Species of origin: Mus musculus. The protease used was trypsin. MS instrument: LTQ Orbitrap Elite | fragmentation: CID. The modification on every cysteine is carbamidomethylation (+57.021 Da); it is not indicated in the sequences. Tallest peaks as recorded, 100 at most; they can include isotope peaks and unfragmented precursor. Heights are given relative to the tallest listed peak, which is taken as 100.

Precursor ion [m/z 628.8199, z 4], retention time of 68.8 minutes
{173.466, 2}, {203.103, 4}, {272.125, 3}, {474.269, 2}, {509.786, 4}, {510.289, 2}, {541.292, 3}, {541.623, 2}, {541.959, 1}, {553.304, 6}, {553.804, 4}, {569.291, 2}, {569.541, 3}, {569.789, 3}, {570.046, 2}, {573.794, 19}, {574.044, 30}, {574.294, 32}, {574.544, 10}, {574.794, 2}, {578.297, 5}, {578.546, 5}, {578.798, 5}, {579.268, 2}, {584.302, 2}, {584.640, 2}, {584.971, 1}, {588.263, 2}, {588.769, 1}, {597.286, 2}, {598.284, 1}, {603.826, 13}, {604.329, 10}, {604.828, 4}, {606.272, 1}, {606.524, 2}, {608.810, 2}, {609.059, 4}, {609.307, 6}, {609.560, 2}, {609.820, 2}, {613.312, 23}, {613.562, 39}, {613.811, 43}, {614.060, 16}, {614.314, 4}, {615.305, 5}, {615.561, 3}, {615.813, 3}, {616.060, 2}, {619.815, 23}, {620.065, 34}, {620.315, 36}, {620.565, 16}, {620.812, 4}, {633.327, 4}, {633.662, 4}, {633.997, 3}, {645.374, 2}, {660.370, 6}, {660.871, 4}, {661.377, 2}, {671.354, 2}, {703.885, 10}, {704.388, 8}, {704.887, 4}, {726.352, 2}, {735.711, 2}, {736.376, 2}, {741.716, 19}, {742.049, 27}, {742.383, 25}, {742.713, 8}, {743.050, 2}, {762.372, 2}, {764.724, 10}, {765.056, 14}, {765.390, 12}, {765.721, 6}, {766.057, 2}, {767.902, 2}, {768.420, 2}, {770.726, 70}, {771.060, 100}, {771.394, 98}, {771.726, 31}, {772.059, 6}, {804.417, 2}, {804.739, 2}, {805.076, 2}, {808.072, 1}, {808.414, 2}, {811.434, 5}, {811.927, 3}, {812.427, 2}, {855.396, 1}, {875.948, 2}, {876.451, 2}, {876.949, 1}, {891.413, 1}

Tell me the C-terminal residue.
It is lysine (K).

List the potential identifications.
TTSPDLFESQSLTSASSKPSSARK (confidence 99%)

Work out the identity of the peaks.
645.37 y6, 474.27 y9(2+), 509.79 y10(2+), 553.30 y11(2+), 603.83 y12(2+), 660.37 y13(2+), 703.89 y14(2+), 767.90 y15(2+), 811.43 y16(2+), 541.29 y16(3+), 875.95 y17(2+), 584.30 y17(3+), 633.33 y18(3+), 741.72 y21(3+), 770.73 y22(3+), 578.30 y22(4+), 804.42 y23(3+), 203.10 b2, 615.31 b6, 762.37 b7, 891.41 b8, 272.13 b3-H2O, 597.29 b6-H2O, 510.29 y10(2+)+i, 541.62 y16(3+)+i, 541.96 y16(3+)+2i, 553.80 y11(2+)+i, 578.55 y22(4+)+i, 578.80 y22(4+)+2i, 584.64 y17(3+)+i, 584.97 y17(3+)+2i, 604.33 y12(2+)+i, 604.83 y12(2+)+2i, 633.66 y18(3+)+i, 634.00 y18(3+)+2i, 660.87 y13(2+)+i, 661.38 y13(2+)+2i, 704.39 y14(2+)+i, 704.89 y14(2+)+2i, 742.05 y21(3+)+i, 742.38 y21(3+)+2i, 742.71 y21(3+)+3i, 771.06 y22(3+)+i, 771.39 y22(3+)+2i, 771.73 y22(3+)+3i, 876.45 y17(2+)+i, 876.95 y17(2+)+2i